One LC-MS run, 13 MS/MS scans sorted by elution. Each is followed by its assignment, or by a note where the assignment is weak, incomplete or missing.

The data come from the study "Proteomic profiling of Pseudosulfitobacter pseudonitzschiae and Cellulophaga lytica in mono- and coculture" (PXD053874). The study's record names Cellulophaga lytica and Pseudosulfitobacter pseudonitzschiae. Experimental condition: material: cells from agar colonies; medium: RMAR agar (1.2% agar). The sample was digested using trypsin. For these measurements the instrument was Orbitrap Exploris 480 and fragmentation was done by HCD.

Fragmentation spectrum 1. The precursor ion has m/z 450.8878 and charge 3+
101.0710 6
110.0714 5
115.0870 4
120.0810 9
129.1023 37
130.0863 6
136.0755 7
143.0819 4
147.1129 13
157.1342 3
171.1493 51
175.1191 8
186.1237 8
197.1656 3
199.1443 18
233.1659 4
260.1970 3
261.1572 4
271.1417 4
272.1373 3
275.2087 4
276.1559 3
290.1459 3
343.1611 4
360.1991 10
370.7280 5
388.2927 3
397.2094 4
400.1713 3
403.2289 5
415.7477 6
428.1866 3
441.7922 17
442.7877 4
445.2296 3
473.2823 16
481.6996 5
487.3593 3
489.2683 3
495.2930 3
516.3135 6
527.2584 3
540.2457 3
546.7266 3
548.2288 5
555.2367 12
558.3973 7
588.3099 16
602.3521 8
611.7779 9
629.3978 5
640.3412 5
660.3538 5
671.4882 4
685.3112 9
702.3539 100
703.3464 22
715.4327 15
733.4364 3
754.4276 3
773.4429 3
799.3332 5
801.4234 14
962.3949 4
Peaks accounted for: immonium H at 110.0714, immonium F at 120.0810, immonium Y at 136.0755, y1 at 175.1191, b3-H2O++ at 186.1237, y2-H2O at 272.1373, y2 at 290.1459, y6++ at 400.1713, y7++ at 481.6996, y8-NH3++ at 546.7266, y4 at 548.2288, y8++ at 555.2367, y9++ at 611.7779, y6 at 799.3332, y7 at 962.3949
Hits:
1) KLFYNHEEDR: fairly confident
Calculated monoisotopic mass: 1349.6364 Da; Backbone bonds with an ion: 7 of 9; Specificity: one end was not made by the enzyme

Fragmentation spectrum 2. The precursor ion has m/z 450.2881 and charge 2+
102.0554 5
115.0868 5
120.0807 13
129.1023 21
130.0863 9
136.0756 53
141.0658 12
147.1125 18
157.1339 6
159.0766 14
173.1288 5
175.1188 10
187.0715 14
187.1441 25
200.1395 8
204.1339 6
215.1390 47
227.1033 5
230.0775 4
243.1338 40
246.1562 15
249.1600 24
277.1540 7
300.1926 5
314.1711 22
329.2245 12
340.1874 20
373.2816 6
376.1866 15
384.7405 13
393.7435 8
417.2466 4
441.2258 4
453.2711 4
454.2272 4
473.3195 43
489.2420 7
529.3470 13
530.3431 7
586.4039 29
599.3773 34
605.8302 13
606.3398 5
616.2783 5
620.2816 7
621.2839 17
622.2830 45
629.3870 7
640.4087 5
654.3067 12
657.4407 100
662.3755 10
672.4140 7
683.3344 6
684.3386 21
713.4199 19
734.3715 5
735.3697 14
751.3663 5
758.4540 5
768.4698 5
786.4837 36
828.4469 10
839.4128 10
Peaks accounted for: immonium E at 102.0554, y1-H2O at 129.1023, y1-NH3 at 130.0863, y1 at 147.1125, a2 at 215.1390, b2 at 243.1338, b3 at 314.1711, y6++ at 329.2245, y7-H2O++ at 384.7405, y7++ at 393.7435, y4 at 473.3195, y5 at 586.4039, y6-NH3 at 640.4087, y6 at 657.4407, y7-H2O at 768.4698, y7 at 786.4837
Hits:
1) LEALGLRK: confident
Calculated monoisotopic mass: 898.5600 Da; Backbone bonds with an ion: 5 of 7; Specificity: one end was not made by the enzyme

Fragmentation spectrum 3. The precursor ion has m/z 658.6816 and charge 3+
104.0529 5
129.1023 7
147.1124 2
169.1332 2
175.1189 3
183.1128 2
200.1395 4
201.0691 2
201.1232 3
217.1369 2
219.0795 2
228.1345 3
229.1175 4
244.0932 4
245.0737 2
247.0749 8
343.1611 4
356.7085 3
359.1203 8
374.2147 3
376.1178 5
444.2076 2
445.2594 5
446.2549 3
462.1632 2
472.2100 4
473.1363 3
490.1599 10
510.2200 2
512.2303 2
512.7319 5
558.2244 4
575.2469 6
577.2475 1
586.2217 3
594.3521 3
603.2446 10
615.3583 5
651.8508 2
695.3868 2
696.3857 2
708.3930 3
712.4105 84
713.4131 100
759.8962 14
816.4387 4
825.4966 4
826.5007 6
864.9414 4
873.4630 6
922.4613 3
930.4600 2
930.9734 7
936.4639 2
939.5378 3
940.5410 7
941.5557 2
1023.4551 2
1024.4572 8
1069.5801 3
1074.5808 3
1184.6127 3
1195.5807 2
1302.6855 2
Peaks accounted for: y1-H2O at 129.1023, y1 at 147.1124, a2 at 201.1232, b2 at 229.1175, b3 at 343.1611, y12++ at 651.8508, y13++ at 708.3930, y14++ at 759.8962, y15++ at 816.4387, y16-NH3++ at 864.9414, y16++ at 873.4630, y17-NH3++ at 922.4613, y17++ at 930.9734, y10 at 1074.5808, y12 at 1302.6855
Hits:
1) LDNICIDIGAKDKAEVEK: fairly confident

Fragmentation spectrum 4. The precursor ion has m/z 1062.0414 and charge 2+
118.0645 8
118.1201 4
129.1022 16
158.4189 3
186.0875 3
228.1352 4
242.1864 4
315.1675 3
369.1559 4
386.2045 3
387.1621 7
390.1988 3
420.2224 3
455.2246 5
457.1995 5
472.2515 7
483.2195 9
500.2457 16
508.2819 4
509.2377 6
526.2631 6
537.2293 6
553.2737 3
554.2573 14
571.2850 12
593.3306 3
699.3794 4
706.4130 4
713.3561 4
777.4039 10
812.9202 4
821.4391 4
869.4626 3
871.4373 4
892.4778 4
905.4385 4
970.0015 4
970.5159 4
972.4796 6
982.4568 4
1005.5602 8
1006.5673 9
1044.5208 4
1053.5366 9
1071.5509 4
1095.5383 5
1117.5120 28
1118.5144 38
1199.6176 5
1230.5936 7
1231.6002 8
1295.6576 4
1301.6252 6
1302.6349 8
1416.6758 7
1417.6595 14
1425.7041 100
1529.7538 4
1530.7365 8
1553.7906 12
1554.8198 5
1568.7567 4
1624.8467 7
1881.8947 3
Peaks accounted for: b2 at 242.1864, y4 at 420.2224, b5 at 593.3306, b6 at 706.4130, b7 at 821.4391, b8 at 892.4778, y8 at 905.4385, b9 at 1005.5602, b9 isotope at 1006.5673, y10 at 1117.5120, y10 isotope at 1118.5144, b11-H2O at 1199.6176, y11 at 1230.5936, y11 isotope at 1231.6002, y12 at 1301.6252, y12 isotope at 1302.6349, y13 at 1416.6758, y14 at 1529.7538
Hits:
1) LKSTYIDALPDQVEESTGR isolated at M+1: fairly confident
Calculated monoisotopic mass: 2121.0590 Da; Backbone bonds with an ion: 8 of 18

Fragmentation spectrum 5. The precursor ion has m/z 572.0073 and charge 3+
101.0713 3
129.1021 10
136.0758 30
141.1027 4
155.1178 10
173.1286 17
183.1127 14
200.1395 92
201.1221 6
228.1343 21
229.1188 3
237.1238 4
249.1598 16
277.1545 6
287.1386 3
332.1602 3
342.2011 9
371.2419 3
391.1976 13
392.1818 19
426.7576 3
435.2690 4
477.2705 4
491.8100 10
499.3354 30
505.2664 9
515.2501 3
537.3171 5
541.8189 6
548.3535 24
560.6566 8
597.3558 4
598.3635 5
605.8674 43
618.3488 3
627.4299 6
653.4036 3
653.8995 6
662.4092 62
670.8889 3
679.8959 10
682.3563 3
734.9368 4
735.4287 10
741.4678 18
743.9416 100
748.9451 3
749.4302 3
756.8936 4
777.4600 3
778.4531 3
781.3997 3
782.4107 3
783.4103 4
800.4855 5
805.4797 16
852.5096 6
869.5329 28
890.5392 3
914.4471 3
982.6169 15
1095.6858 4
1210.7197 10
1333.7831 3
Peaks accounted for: immonium Q at 101.0713, y1-H2O at 129.1021, immonium Y at 136.0758, a2 at 200.1395, LD-CO internal at 201.1221, b2 at 228.1343, LD internal at 229.1188, LY-CO internal at 249.1598, LY internal at 277.1545, LDL internal at 342.2011, y6++ at 371.2419, b3 at 391.1976, YLD internal at 392.1818, y7-NH3++ at 426.7576, y7++ at 435.2690, y8++ at 491.8100, y4 at 499.3354, LYLD internal at 505.2664, y9++ at 548.3535, y10-NH3++ at 597.3558, y10++ at 605.8674, y5 at 627.4299, y11-H2O++ at 653.4036, y11-NH3++ at 653.8995, y11++ at 662.4092, y12-H2O++ at 734.9368, y12-NH3++ at 735.4287, y6 at 741.4678, y12++ at 743.9416, y13++ at 800.4855, y7-NH3 at 852.5096, y7 at 869.5329, y8 at 982.6169, y10 at 1210.7197
Hits:
1) NLYLDLIQNKPVRK: confident
Calculated monoisotopic mass: 1712.9937 Da; Backbone bonds with an ion: 10 of 13; Specificity: one end was not made by the enzyme

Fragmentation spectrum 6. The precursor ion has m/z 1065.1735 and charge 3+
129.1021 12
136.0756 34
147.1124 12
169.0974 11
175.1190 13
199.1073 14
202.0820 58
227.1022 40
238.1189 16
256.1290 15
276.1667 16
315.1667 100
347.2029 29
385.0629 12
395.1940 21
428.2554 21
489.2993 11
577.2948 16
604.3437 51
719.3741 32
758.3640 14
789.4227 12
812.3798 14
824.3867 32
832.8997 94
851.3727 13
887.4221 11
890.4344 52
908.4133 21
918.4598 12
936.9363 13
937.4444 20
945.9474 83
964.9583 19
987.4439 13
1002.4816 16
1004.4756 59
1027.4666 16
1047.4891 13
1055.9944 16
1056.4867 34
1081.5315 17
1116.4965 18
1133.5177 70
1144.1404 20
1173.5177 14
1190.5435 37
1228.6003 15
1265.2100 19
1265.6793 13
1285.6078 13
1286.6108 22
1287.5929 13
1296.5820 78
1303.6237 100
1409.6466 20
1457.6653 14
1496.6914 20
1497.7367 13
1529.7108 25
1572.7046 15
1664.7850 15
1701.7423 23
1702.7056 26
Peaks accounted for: immonium Y at 136.0756, PA internal at 169.0974, y1 at 175.1190, PE-CO internal at 199.1073, PE internal at 227.1022, PAS-H2O internal at 238.1189, PAS internal at 256.1290, y2 at 276.1667, y3 at 347.2029, PEPA internal at 395.1940, y6 at 604.3437, y7 at 719.3741, b6 at 812.3798, y16-NH3++ at 824.3867, y16++ at 832.8997, y9 at 890.4344, b7-H2O at 908.4133, y18-H2O++ at 936.9363, y18-NH3++ at 937.4444, y18++ at 945.9474, y10-NH3 at 987.4439, y19++ at 1002.4816, y10 at 1004.4756, b8 at 1027.4666, y11-NH3 at 1116.4965, y11 at 1133.5177, b9-NH3 at 1173.5177, b9 at 1190.5435, b10-H2O at 1285.6078, b10-NH3 at 1286.6108, y12 at 1296.5820, b10 at 1303.6237, y13 at 1409.6466, y14 at 1496.6914, b12 at 1529.7108, y16 at 1664.7850
Hits:
1) YKDYLENTYIPEPASLYENGNN[+0.9840]GSIATR: confident
Calculated monoisotopic mass: 3192.4888 Da; Backbone bonds with an ion: 16 of 27

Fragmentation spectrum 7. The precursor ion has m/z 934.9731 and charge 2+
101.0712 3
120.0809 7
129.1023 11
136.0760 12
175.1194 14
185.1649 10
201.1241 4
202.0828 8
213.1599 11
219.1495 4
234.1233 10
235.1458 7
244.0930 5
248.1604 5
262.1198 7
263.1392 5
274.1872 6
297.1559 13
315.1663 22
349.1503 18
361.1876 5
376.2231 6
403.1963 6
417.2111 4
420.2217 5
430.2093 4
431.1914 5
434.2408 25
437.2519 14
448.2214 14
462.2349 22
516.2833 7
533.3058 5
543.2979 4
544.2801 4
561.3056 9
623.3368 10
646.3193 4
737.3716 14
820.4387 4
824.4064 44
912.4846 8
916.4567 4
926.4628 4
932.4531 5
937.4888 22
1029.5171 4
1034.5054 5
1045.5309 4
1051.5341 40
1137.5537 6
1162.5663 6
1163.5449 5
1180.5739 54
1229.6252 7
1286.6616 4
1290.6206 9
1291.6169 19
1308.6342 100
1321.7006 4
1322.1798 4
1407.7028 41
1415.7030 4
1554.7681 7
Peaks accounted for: immonium Q at 101.0712, immonium F at 120.0809, immonium Y at 136.0760, y1 at 175.1194, b2 at 201.1241, SN internal at 202.0828, NF-CO internal at 234.1233, YV-CO internal at 235.1458, EN internal at 244.0930, NF internal at 262.1198, YV internal at 263.1392, y2 at 274.1872, b3-H2O at 297.1559, b3 at 315.1663, SNF internal at 349.1503, NFV internal at 361.1876, y3-NH3 at 420.2217, a4 at 434.2408, y3 at 437.2519, SNFV internal at 448.2214, b4 at 462.2349, a5 at 533.3058, b5-H2O at 543.2979, b5-NH3 at 544.2801, b5 at 561.3056, y4 at 623.3368, y5 at 737.3716, y6 at 824.4064, precursor-NH3++ at 926.4628, b8 at 932.4531, y7 at 937.4888, y8-NH3 at 1034.5054, b9 at 1045.5309, y8 at 1051.5341, y9-H2O at 1162.5663, y9-NH3 at 1163.5449, y9 at 1180.5739, y10-H2O at 1290.6206, y10-NH3 at 1291.6169, y10 at 1308.6342, y11 at 1407.7028, y12 at 1554.7681
Hits:
1) ISNFVQENLSNWYVR: confident
Calculated monoisotopic mass: 1867.9217 Da; Backbone bonds with an ion: 13 of 14; Specificity: one end was not made by the enzyme

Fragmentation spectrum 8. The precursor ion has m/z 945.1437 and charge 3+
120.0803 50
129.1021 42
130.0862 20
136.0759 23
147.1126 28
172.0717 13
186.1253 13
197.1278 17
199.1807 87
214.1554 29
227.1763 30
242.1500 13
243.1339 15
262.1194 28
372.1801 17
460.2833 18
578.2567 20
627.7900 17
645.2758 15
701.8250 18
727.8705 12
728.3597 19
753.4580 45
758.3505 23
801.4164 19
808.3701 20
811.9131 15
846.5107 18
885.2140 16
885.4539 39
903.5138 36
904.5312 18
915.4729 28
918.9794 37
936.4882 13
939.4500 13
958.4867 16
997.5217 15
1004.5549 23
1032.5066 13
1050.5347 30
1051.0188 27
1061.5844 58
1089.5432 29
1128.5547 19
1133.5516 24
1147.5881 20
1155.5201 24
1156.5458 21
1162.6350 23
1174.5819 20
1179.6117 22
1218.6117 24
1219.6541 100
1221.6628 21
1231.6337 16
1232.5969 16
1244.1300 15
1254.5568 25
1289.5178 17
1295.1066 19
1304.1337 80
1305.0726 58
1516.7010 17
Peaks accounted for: immonium F at 120.0803, y1-H2O at 129.1021, y1-NH3 at 130.0862, immonium Y at 136.0759, y1 at 147.1126, GN internal at 172.0717, a2 at 199.1807, b2 at 227.1763, LE internal at 243.1339, FN internal at 262.1194, y4 at 460.2833, y9 at 903.5138, y18++ at 915.4729, precursor-NH3+++ at 939.4500, y10 at 1004.5549, y11 at 1061.5844, y21++ at 1089.5432, b11 at 1155.5201, y12 at 1162.6350, y13 at 1219.6541, b12 at 1254.5568, y26-H2O++ at 1295.1066, y26++ at 1304.1337
Hits:
1) LIGGNNSANYEVFNVGTGTGSSVLEAIK + a sodium ion in place of a proton (+21.982 Da) (site open): tentative

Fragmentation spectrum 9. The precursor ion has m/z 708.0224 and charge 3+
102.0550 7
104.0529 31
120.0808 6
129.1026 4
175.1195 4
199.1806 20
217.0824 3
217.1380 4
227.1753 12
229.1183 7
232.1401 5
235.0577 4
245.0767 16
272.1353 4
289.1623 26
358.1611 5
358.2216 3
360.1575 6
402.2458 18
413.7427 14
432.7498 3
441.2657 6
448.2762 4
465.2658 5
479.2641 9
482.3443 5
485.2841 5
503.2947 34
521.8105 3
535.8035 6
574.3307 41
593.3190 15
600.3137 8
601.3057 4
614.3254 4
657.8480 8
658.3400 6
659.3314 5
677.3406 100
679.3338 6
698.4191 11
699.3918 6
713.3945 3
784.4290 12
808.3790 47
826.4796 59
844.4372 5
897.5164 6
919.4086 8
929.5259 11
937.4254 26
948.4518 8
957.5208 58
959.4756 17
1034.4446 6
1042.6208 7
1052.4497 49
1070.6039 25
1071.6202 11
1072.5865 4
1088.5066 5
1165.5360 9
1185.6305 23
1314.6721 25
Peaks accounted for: immonium E at 102.0550, immonium M at 104.0529, y1 at 175.1195, a2 at 199.1806, SE internal at 217.0824, b2 at 227.1753, LD internal at 229.1183, y2 at 232.1401, MC internal at 235.0577, DE internal at 245.0767, y3-NH3 at 272.1353, y3 at 289.1623, LDE internal at 358.1611, MLD internal at 360.1575, y4 at 402.2458, b7++ at 413.7427, b8++ at 479.2641, b4 at 482.3443, y5-H2O at 485.2841, y5 at 503.2947, b9++ at 535.8035, y6 at 574.3307, b10++ at 593.3190, y7-H2O at 659.3314, y7 at 677.3406, b6 at 698.4191, y8 at 808.3790, b7 at 826.4796, y9-H2O at 919.4086, a8 at 929.5259, y9 at 937.4254, y17++ at 948.4518, b8 at 957.5208, y10-H2O at 1034.4446, y10 at 1052.4497, b9 at 1070.6039, y11 at 1165.5360, b10 at 1185.6305, b11 at 1314.6721
Hits:
1) LIVRSEQMLDEMCATLGGR: fairly confident

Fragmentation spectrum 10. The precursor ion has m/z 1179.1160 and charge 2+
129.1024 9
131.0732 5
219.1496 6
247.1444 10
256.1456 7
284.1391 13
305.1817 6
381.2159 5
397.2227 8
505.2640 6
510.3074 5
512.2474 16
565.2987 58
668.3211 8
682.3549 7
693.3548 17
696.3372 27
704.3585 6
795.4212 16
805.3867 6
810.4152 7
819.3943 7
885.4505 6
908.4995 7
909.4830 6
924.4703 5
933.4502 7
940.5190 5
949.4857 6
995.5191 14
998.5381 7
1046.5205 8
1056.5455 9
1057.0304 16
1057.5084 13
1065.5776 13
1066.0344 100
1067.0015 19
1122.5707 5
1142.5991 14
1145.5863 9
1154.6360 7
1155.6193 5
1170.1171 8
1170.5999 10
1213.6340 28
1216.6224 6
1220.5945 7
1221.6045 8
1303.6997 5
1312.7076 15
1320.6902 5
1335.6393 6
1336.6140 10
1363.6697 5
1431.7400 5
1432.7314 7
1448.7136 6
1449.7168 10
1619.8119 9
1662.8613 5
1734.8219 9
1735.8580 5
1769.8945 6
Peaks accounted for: y1-H2O at 129.1024, y3 at 305.1817, y5 at 505.2640, b4 at 510.3074, y6 at 668.3211, y7 at 805.3867, y19-NH3++ at 1057.0304, precursor-NH3++ at 1170.1171, y11 at 1220.5945, y11 isotope at 1221.6045, y12 at 1335.6393, y13 at 1448.7136, y13 isotope at 1449.7168
Hits:
1) LLPWIDGLLDASEKHYAETGK isolated at M+1: fairly confident
Calculated monoisotopic mass: 2355.2111 Da; Backbone bonds with an ion: 8 of 20

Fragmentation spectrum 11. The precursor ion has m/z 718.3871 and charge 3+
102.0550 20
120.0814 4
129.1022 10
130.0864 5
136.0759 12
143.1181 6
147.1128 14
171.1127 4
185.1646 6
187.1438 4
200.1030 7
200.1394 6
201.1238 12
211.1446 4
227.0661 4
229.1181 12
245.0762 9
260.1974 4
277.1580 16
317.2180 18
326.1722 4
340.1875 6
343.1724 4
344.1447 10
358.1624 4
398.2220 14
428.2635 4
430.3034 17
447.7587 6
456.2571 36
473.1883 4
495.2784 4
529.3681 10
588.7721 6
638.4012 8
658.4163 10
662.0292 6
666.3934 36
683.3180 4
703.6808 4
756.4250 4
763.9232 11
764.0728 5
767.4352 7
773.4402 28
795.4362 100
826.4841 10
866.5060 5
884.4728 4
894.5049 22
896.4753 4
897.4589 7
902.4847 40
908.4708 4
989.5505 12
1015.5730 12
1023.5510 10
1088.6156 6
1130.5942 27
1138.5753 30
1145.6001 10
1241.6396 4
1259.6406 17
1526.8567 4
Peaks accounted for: immonium E at 102.0550, y1-H2O at 129.1022, y1-NH3 at 130.0864, LG-CO internal at 143.1181, y1 at 147.1128, LG internal at 171.1127, EV-CO internal at 201.1238, LP internal at 211.1446, ED-H2O internal at 227.0661, EV internal at 229.1181, ED internal at 245.0762, y2 at 260.1974, b5++ at 277.1580, y3 at 317.2180, ELP internal at 340.1875, b3 at 343.1724, VED internal at 344.1447, EVE internal at 358.1624, b7++ at 398.2220, a4 at 428.2635, y4 at 430.3034, b8++ at 447.7587, b4 at 456.2571, EVED internal at 473.1883, y5 at 529.3681, a6 at 638.4012, y6 at 658.4163, b6 at 666.3934, y7 at 773.4402, b7 at 795.4362, a8 at 866.5060, y8-H2O at 884.4728, b8 at 894.5049, y8 at 902.4847, y9 at 1015.5730, b9 at 1023.5510, y10 at 1130.5942, b10 at 1138.5753, y11 at 1259.6406
Hits:
1) RGELPLEVEDLEDEVLGLK: confident
Calculated monoisotopic mass: 2152.1263 Da; Backbone bonds with an ion: 16 of 18; Specificity: one end was not made by the enzyme

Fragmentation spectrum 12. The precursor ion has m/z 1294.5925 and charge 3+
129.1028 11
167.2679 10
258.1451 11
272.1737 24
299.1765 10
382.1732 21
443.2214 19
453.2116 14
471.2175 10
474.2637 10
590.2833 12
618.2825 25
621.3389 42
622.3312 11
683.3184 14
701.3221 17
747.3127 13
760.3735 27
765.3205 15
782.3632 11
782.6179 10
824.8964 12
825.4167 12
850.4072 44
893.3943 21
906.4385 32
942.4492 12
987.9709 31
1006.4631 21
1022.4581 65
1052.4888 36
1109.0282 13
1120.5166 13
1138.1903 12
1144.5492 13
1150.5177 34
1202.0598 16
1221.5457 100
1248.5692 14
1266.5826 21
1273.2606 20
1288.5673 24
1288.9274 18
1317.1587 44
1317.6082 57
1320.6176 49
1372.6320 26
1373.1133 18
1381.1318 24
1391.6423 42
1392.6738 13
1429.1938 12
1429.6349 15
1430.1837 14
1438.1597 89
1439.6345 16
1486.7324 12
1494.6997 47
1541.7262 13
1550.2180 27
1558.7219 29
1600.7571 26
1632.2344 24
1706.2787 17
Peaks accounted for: EK internal at 258.1451, y2 at 272.1737, b5-H2O at 382.1732, b6-H2O at 453.2116, b6 at 471.2175, y4 at 474.2637, b7 at 618.2825, y5 at 621.3389, b8-CH4SO at 701.3221, b8-H2O at 747.3127, y14++ at 760.3735, b8 at 765.3205, y15++ at 824.8964, y7 at 850.4072, b9 at 893.3943, y16++ at 906.4385, y17++ at 987.9709, b10 at 1006.4631, y9 at 1022.4581, y18++ at 1052.4888, y19++ at 1109.0282, b11 at 1120.5166, y20++ at 1144.5492, y10 at 1150.5177, y21++ at 1202.0598, y11 at 1221.5457, b12 at 1248.5692, y22++ at 1266.5826, precursor-NH3+++ at 1288.5673, y12 at 1320.6176, y24-NH3++ at 1372.6320, y24++ at 1381.1318, y13 at 1391.6423, y25-NH3++ at 1429.6349, b26++ at 1430.1837, y25++ at 1438.1597, y26++ at 1494.6997, y27-NH3++ at 1550.2180, y27++ at 1558.7219, y28++ at 1632.2344
Hits:
1) GGIGDAFM[+15.9949]QLNQTEDALEYYEKAVAQGDNDFTTPR isolated at M+1: confident
Calculated monoisotopic mass: 3879.7534 Da; Backbone bonds with an ion: 25 of 34

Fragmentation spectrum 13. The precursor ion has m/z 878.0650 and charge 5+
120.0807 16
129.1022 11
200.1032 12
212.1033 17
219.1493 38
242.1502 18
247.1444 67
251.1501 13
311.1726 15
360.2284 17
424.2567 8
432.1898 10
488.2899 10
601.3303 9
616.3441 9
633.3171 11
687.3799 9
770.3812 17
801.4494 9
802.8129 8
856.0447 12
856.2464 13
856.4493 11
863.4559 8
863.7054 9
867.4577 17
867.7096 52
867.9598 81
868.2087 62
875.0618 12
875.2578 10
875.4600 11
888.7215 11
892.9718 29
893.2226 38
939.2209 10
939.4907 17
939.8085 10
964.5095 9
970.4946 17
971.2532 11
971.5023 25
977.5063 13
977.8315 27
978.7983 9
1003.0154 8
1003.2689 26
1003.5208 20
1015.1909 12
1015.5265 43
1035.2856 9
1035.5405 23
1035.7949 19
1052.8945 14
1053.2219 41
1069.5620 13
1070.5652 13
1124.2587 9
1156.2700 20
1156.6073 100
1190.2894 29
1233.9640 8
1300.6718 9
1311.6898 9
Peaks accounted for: immonium F at 120.0807, y1-H2O at 129.1022, GAA internal at 200.1032, a2 at 219.1493, b2 at 247.1444, PNV internal at 311.1726, b3 at 360.2284, PNVL internal at 424.2567, b4 at 488.2899, b6 at 616.3441, y6 at 633.3171, b7 at 687.3799, y7 at 770.3812, y17-NH3++ at 939.4907, y9 at 970.4946, y9 isotope at 971.5023, y25+++ at 977.5063, y18-H2O++ at 1003.5208, y26+++ at 1015.1909, y26+++ isotope at 1015.5265, y27+++ at 1052.8945, y27+++ isotope at 1053.2219, y10 at 1069.5620, y10 isotope at 1070.5652, y30+++ at 1156.2700, y30+++ isotope at 1156.6073, y12 at 1311.6898
Hits:
1) VFLQGAAMTPNVLIDALC[+71.0371]NRYEELKNVEIVSIHTEGQAK isolated at M+1: leaning